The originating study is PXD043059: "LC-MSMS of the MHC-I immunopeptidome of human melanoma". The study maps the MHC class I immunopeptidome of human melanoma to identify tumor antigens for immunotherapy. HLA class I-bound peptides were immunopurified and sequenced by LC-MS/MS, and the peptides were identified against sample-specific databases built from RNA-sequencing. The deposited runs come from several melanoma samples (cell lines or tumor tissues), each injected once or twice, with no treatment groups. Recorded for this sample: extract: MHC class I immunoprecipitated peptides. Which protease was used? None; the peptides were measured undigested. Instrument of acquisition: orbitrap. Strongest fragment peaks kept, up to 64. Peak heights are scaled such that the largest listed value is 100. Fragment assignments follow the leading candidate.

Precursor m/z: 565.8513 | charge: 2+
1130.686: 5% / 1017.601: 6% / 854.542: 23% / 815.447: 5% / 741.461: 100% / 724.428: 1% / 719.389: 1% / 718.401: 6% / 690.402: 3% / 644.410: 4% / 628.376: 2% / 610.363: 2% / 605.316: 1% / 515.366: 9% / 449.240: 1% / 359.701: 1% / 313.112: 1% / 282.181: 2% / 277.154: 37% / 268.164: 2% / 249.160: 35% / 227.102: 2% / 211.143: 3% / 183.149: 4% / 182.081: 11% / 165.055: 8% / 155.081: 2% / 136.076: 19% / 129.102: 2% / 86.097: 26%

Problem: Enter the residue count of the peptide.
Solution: Length: 9 residues.

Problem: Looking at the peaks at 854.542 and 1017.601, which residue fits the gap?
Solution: They sit 163.059 apart, and that matches tyrosine (Y) (residue mass 163.063).

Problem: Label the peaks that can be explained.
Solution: 515.366 [y4]; 644.410 [y5 +E]; 741.461 [y6 +P]; 854.542 [y7 +L]; 1017.601 [y8 +Y]; 277.154 [b2 +IY]; 724.428 [y6-NH3]; 249.160 [a2]; 1130.686 [precursor]; 183.149 [int. LP-CO]; 211.143 [int. LP]; 227.102 [int. PE]; 610.363 [int. PEVRK]; 86.097 [imm(L/I)]; 136.076 [imm(Y)]

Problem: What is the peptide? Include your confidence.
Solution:
1) IYLPEVRKI 0.99

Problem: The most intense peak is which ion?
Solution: The signal at m/z 741.461 corresponds to y6, namely the last 6 residues (PEVRKI), charge 1+.

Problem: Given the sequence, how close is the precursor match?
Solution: From the calculated m/z, 565.8502, an error of +1.9 ppm follows.